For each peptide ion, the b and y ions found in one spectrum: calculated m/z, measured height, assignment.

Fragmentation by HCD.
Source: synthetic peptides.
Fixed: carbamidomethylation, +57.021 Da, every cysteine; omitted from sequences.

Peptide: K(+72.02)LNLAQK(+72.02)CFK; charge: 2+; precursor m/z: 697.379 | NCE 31
147.113 100 y1
294.181 17 y2
314.207 95 b2
428.250 81 b3
540.779 17 y8++
612.372 95 b5
782.387 3 y5
940.546 6 b7

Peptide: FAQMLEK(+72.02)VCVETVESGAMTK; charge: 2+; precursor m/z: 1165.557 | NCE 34
147.113 15 y1
219.113 31 b2
248.160 31 y2
347.171 100 b3
379.201 22 y3
450.238 14 y4
478.212 17 b4
507.260 34 y5
576.284 8 y11++
591.296 11 b5
594.292 49 y6
720.339 6 b6
723.334 35 y7
822.403 17 y8
920.455 12 b7
923.450 23 y9
1052.493 24 y10
1151.561 16 y11

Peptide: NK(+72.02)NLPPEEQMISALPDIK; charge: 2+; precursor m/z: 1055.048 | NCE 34
147.113 22 y1
260.197 18 y2
315.166 100 b2
429.209 65 b3
472.277 30 y4
542.293 22 b4
743.430 14 y7
784.405 26 y14++
1567.804 64 y14

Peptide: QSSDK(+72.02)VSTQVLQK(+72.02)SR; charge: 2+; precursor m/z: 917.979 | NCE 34
175.119 38 y1
216.098 16 b2
262.151 14 y2
418.157 18 b4
462.267 17 y3
590.326 18 y4
703.410 25 y5
802.478 18 y6
930.537 20 y7
1031.584 21 y8
1118.616 100 y9
1217.685 41 y10
1417.801 7 y11

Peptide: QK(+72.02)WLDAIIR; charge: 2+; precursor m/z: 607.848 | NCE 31
175.119 51 y1
288.203 32 y2
294.179 36 y5++
329.182 81 b2
401.287 8 y3
472.324 33 y4
543.819 12 y8++
587.351 53 y5
628.345 8 b4
700.435 39 y6
886.515 100 y7
927.493 5 b7

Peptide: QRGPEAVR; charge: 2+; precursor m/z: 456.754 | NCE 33
175.119 24 y1
274.187 4 y2
286.164 35 y5++
345.224 23 y3
474.267 17 y4
571.320 100 y5
628.341 3 y6